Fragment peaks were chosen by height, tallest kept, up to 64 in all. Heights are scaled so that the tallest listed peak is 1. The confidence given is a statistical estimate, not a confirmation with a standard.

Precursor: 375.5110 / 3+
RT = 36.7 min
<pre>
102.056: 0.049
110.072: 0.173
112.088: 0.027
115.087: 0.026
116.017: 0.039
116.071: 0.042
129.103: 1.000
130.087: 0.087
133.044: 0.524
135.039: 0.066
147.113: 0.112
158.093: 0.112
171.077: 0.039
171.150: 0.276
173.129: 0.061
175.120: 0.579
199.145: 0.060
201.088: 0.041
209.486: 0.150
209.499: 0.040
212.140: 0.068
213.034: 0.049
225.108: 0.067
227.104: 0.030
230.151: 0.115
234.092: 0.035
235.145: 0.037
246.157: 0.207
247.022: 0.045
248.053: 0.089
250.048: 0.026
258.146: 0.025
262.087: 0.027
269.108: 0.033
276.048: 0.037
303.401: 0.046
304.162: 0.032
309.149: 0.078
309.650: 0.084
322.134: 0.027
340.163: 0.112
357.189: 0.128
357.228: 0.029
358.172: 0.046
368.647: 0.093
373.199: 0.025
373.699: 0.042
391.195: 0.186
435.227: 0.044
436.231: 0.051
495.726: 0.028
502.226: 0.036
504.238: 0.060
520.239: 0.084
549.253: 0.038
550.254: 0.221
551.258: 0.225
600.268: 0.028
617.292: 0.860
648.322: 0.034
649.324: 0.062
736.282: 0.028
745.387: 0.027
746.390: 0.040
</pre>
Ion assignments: 129.103 y1-18, 110.072 immonium H, 147.113 y1, 368.647 b7^2, 130.087 y1-17, 102.056 immonium E, 648.322 y6, 269.108 b2, 736.282 b7, 322.134 b3-18, 258.146 y2-18
Peptide call: HMAHSGDLEK
Match confidence: 0.55
Close rivals: other, probability 0.45
Measured neutral mass: 1123.511 Da

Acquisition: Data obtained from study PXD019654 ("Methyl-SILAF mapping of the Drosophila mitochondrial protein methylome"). The analysed material came from Drosophila melanogaster. Proteolytic enzyme: trypsin. Fragmentation | HCD.